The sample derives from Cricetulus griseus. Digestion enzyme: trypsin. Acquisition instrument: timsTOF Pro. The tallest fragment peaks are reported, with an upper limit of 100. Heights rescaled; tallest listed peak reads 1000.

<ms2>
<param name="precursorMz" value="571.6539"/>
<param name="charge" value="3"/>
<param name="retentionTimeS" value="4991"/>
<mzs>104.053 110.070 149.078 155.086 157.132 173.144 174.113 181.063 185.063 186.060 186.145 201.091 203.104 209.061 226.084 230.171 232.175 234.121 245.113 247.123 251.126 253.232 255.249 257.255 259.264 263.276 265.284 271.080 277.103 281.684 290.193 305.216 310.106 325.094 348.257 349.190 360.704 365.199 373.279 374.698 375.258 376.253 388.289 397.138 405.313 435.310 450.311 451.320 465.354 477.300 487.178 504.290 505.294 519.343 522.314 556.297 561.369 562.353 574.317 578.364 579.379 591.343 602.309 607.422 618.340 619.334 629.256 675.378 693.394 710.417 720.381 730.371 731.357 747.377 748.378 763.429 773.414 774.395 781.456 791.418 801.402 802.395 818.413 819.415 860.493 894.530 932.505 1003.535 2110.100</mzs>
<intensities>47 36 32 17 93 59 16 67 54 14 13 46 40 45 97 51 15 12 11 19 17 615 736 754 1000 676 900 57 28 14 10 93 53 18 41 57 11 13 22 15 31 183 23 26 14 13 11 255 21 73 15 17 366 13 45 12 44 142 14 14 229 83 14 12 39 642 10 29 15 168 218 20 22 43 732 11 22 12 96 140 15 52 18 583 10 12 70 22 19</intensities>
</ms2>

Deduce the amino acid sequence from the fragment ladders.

Precursor (3+) at m/z 571.6539: neutral mass 1711.940 Da.

Take water plus a proton (19.018) as the start and read the y series from the C-terminus:
y1 451.320: +432.302 = K(+304.21)
y2 579.379: +128.059 = Q
y3 710.417: +131.038 = M
y4 781.456: +71.039 = A
y5 894.530: +113.074 = L/I
Spacing between the final y ion and MH+: 818.42 = a stretch that the mass alone does not identify

From a start of one proton (1.007), the b ions read from the N-terminal end:
b1 376.253: +375.246 = A with the terminal +304.21
b2 505.294: +129.041 = E
b3 619.334: +114.040 = N
b4 748.378: +129.044 = E
b5 819.415: +71.037 = A
b6 932.505: +113.090 = L/I
b7 1003.535: +71.030 = A
From the end of the b ladder to the whole peptide (MH+, less water): 691.40 = a stretch that the mass alone does not identify

The matched sequence, (+304.21)-AENEALAMQK(+304.21), has a theoretical mass of 1711.942 Da. Note that the steps do not separate L from I.

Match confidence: secure
Explained peaks:
b4+	748.378
b3+	619.334
b5+	819.415
b2+	505.294
y1+	451.320
y2+	579.379
a4+	720.381
b1+	376.253
y3+	710.417
y2-NH3+	562.353
a5+	791.418
y4+	781.456
intact tag	305.216
a3+	591.343
a2+	477.300
b6+	932.505
b5-NH3+	802.395
imm. M	104.053
y2-H2O+	561.369
a1+	348.257
b4-NH3+	731.357
b7+	1003.535
b4-H2O+	730.371
y3-NH3+	693.394
b5-H2O+	801.402
b3-NH3+	602.309
y2-NH3++	281.684
y5+	894.530
y2++	290.193